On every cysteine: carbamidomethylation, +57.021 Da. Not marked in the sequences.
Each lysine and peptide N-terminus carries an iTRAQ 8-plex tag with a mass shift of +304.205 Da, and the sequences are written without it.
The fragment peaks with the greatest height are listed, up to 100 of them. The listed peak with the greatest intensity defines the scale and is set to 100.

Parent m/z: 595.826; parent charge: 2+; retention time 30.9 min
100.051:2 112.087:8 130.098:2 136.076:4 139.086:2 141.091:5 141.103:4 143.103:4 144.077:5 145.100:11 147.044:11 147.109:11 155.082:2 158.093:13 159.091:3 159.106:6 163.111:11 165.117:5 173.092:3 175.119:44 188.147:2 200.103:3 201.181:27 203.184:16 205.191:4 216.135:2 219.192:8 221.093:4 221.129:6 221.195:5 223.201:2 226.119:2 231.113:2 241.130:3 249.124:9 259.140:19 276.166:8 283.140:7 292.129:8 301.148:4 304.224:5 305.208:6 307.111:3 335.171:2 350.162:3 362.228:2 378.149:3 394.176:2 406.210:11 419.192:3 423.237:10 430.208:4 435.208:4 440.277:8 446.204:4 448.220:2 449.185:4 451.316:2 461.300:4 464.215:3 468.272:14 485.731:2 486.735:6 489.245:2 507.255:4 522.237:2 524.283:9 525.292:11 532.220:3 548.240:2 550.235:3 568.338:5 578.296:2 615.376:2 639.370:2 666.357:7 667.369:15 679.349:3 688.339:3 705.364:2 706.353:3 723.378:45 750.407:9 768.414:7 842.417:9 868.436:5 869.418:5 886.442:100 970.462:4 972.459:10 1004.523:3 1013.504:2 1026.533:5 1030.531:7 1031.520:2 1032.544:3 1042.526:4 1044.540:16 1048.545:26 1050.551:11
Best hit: YGAATFTR
Match probability: 99%
Next best: nothing close
Calculated mass: 1189.6398 Da
Matched intensity: 35%
Bonds covered: 6 of 7
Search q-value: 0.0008
Residues whose order the peaks leave open: none
Annotated peaks: 723.378 y7; 175.119 y1; 259.140 y2-NH3; 667.369 b4; 468.272 b1; 158.093 y1-NH3; 525.292 b2; 406.210 y3-NH3; 423.237 y3; 750.407 b5-H2O; 524.283 y4; 440.277 a1; 276.166 y2; 112.087 R-NH3 immonium; 768.414 b5; 666.357 y6; 568.338 a3; 507.255 y4-NH3; 136.076 Y immonium; 301.148 internal GAAT; 706.353 y7-NH3; 200.103 internal GAA; 578.296 y5-NH3; 705.364 y7-H2O

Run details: The sample material stems from Capra hircus. The sample: strain: Anhui white goat; material: ovary; itraq mix: prepubertal and pubertal ovaries. Cleaved with trypsin. Acquisition was done on Q Exactive HF.